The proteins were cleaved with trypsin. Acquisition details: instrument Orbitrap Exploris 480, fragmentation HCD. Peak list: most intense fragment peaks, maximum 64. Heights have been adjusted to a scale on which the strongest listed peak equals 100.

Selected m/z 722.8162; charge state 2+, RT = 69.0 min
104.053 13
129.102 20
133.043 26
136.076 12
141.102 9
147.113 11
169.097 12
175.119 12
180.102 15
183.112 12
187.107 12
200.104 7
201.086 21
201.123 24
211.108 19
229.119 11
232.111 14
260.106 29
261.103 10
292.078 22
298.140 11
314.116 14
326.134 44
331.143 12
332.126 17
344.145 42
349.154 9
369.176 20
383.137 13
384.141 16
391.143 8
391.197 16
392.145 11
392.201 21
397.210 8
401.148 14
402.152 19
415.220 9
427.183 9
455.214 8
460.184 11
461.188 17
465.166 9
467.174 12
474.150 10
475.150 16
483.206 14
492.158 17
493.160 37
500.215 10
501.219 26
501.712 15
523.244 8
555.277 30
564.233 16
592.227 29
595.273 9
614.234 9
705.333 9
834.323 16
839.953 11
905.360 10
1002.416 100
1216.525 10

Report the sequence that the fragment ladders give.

Charge 2+ and m/z 722.8162 put the neutral mass of the precursor at 1443.618 Da.

Starting from water plus a proton (19.018), the y series reads from the C-terminus:
y1 147.113: +128.095 = K
y3 467.174: +320.061 = perhaps C(+57.02) + C(+57.02)
y4 614.234: +147.060 = F
y6 834.323: +220.089 = a gap that could be G + Y
y7 905.360: +71.037 = A
y8 1002.416: +97.056 = P
y10 1216.525: +214.109 = a gap that could be D + V
MH+ exceeds the last y ion by 228.10, corresponding to a gap that could be D + L/I, or E + V, or M + P, or N + N

b series, read from the N-terminus, beginning at a proton (1.007):
b2 229.119: +228.112 = a gap that could be D + L/I, or E + V, or M + P
b3 344.145: +115.026 = D

The complement of y 1002.416 lies 99.07 from b 344.145: V

These steps get as far as <228.112>DVPA<220.089>F<320.061>K, leaving the gaps open.

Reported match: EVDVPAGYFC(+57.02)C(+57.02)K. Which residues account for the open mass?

- EV: calculated 228.111, observed 228.112
- GY: calculated 220.085, observed 220.089
- C(+57.02)C(+57.02): calculated 320.061, observed 320.061
The peptide's calculated mass is 1443.616 Da.

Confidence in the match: confident, 99%
Interpreted peaks: 1002.416 y8, 326.134 b3-H2O, 344.145 b3, 133.043 imm(C(cam)), 201.123 a2, 129.102 y1-H2O, 211.108 b2-H2O, 834.323 y6, 501.712 y8++, 136.076 imm(Y), 467.174 y3, 147.113 y1, 229.119 b2, 905.360 y7, 1216.525 y10, 614.234 y4